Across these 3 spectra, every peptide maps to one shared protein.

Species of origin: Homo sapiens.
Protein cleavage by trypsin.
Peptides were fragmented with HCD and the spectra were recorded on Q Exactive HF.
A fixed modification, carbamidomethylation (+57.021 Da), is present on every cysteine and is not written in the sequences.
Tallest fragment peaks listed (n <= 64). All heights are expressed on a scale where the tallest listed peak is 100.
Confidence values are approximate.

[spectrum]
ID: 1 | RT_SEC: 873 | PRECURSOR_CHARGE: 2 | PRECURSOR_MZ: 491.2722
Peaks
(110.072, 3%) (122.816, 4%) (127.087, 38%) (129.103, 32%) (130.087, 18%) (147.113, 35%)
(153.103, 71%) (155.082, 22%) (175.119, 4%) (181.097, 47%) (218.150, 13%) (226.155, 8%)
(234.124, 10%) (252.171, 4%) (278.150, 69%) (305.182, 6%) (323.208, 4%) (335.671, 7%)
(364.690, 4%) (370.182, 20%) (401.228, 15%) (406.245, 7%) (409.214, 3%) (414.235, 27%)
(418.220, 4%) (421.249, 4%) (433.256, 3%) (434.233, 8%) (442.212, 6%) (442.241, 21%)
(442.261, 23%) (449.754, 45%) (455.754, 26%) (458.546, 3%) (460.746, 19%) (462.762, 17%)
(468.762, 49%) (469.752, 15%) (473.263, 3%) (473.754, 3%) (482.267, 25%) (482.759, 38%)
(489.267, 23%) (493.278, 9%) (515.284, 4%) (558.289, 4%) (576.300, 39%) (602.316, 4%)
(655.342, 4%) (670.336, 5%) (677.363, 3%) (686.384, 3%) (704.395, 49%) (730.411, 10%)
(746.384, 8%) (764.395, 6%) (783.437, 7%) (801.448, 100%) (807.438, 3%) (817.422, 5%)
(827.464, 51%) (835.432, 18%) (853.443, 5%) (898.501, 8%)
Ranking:
#1 T(-h2o)PPKSPSSAK [90%]
Fragment annotation:
m/z 147.113: y1
m/z 218.150: y2
m/z 305.182: y3
m/z 489.267: y5
m/z 576.300: y6
m/z 704.395: y7
m/z 801.448: y8
m/z 401.228: y8^2
m/z 898.501: y9
m/z 449.754: y9^2
m/z 181.097: b2
m/z 278.150: b3
m/z 406.245: b4
m/z 493.278: b5
m/z 677.363: b7
m/z 764.395: b8
m/z 835.432: b9
m/z 418.220: b9^2
m/z 129.103: y1-18
m/z 130.087: y1-17
m/z 558.289: y6-18
m/z 686.384: y7-18
m/z 783.437: y8-18
m/z 746.384: b8-18
m/z 817.422: b9-18
m/z 409.214: b9-18^2
m/z 153.103: a2
m/z 807.438: a9
m/z 482.267: precursor-18^2
m/z 482.759: precursor-17^2
m/z 226.155: int. PK
m/z 323.208: int. PPK

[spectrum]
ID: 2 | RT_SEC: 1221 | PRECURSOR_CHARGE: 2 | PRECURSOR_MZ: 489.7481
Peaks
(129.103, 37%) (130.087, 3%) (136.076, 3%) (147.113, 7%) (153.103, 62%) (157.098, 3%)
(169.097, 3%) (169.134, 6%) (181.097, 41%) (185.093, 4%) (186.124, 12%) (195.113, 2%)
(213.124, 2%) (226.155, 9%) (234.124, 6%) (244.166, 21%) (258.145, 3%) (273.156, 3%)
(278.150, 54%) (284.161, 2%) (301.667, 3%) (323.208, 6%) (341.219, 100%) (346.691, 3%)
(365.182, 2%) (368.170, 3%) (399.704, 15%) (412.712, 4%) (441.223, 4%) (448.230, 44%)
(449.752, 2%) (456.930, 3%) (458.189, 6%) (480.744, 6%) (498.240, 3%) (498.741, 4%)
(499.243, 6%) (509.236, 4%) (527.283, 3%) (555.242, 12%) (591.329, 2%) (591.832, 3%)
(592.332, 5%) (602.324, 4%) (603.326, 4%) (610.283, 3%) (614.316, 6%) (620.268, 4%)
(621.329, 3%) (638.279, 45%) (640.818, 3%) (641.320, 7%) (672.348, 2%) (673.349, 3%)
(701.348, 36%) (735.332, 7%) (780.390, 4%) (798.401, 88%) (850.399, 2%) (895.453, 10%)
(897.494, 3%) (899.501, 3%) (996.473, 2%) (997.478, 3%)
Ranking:
#1 T(-h2o)PPSSGEPPK [90%]
Fragment annotation:
m/z 147.113: y1
m/z 244.166: y2
m/z 341.219: y3
m/z 527.283: y5
m/z 614.316: y6
m/z 701.348: y7
m/z 798.401: y8
m/z 399.704: y8^2
m/z 895.453: y9
m/z 448.230: y9^2
m/z 181.097: b2
m/z 278.150: b3
m/z 365.182: b4
m/z 509.236: b6
m/z 638.279: b7
m/z 735.332: b8
m/z 129.103: y1-18
m/z 130.087: y1-17
m/z 226.155: y2-18
m/z 323.208: y3-18
m/z 780.390: y8-18
m/z 620.268: b7-18
m/z 153.103: a2
m/z 610.283: a7
m/z 480.744: precursor-18^2
m/z 157.098: int. PS-28
m/z 185.093: int. PS
m/z 195.113: int. PP
m/z 458.189: int. PSSGE
m/z 555.242: int. PPSSGE

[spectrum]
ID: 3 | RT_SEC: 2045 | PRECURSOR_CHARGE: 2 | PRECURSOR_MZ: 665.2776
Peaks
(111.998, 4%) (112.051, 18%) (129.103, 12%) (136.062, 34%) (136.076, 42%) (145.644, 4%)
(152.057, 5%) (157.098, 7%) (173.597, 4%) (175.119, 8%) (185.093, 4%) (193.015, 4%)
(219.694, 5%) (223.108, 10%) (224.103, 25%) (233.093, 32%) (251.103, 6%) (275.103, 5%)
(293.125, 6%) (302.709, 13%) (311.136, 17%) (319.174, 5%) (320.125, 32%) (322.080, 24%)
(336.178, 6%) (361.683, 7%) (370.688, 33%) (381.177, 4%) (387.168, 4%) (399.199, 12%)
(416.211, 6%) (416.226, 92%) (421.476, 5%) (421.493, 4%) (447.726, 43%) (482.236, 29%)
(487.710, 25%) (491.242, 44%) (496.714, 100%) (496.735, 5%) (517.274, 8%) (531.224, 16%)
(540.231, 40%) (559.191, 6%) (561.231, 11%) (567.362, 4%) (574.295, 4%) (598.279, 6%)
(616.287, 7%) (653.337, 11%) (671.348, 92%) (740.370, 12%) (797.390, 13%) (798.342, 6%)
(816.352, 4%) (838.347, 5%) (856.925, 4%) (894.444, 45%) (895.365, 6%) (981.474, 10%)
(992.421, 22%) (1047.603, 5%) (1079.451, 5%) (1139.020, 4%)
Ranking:
#1 YSSPGS(ph)PGTPGSR [99%]
Fragment annotation:
m/z 175.119: y1
m/z 319.174: y3
m/z 416.226: y4
m/z 517.274: y5
m/z 574.295: y6
m/z 671.348: y7
m/z 336.178: y7^2
m/z 838.347: y8
m/z 895.365: y9
m/z 992.421: y10
m/z 496.714: y10^2
m/z 1079.451: y11
m/z 540.231: y11^2
m/z 251.103: b2
m/z 399.199: y4-17
m/z 653.337: y7-18
m/z 740.370: y8-98
m/z 370.688: y8-98^2
m/z 797.390: y9-98
m/z 894.444: y10-98
m/z 447.726: y10-98^2
m/z 487.710: y10-18^2
m/z 981.474: y11-98
m/z 491.242: y11-98^2
m/z 531.224: y11-18^2
m/z 233.093: b2-18
m/z 320.125: b3-18
m/z 561.231: b6-98
m/z 816.352: b9-98
m/z 223.108: a2
m/z 616.287: precursor-98^2
m/z 157.098: int. SP-28
m/z 185.093: int. SP
m/z 322.080: int. PGS(ph)
m/z 136.076: imm. Y

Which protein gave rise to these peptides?
Microtubule-associated protein tau (MAPT, P10636).

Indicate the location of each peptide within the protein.
TPPSSGEPPK (498-507), YSSPGSPGTPGSR (514-526), TPPKSPSSAK (548-557).

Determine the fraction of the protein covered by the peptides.
Coverage = 33/758 residues = 4%.